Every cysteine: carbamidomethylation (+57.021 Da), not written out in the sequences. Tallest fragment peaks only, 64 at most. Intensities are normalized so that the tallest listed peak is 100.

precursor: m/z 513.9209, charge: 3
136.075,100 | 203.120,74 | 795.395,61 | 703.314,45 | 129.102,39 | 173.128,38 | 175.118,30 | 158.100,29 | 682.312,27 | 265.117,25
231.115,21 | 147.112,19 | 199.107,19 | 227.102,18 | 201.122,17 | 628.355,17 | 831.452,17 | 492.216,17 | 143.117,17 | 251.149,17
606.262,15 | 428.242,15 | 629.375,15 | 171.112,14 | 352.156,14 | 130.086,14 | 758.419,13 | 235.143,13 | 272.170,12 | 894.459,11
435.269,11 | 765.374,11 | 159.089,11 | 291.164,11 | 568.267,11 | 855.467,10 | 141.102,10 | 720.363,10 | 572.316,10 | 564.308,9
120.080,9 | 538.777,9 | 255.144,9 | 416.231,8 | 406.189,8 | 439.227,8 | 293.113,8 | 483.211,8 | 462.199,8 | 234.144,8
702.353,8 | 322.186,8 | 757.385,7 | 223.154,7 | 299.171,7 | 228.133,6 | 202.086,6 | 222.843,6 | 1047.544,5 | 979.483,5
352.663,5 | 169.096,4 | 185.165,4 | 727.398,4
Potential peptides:
* HLALESSVPSCSPR 99%
PTMs: only the fixed ones
Elemental formula: C64H106N20O22S
Theoretical neutral mass: 1538.7511 Da
Error: -6.7 ppm
Share of listed intensity explained: 16%
Bond coverage: 8 of 13
From protein: Protein TASOR 2 (Tasor2, Q5DTT3)
Position in protein: 1529-1542
Organism: Mus musculus
Order not shown by the fragments: H1-L2, S6-V8, S10-S12
Marked peaks: y1 +R (175.12); y2 +P (272.17); y5 +SCS (606.26); y6 +P (703.31); b2 +HL (251.15); b3 +A (322.19); b4 +L (435.27); b5 +E (564.31); y2-NH3 (255.14); b7-H2O (720.36); a2 (223.15)

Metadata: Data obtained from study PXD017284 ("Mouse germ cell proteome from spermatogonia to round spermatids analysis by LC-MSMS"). Species: Mus musculus. Sample conditions: material: male germ cells; fraction: fraction 2. Protease: trypsin. The peptide ions were fragmented by HCD; the mass spectrometer was Q Exactive HF.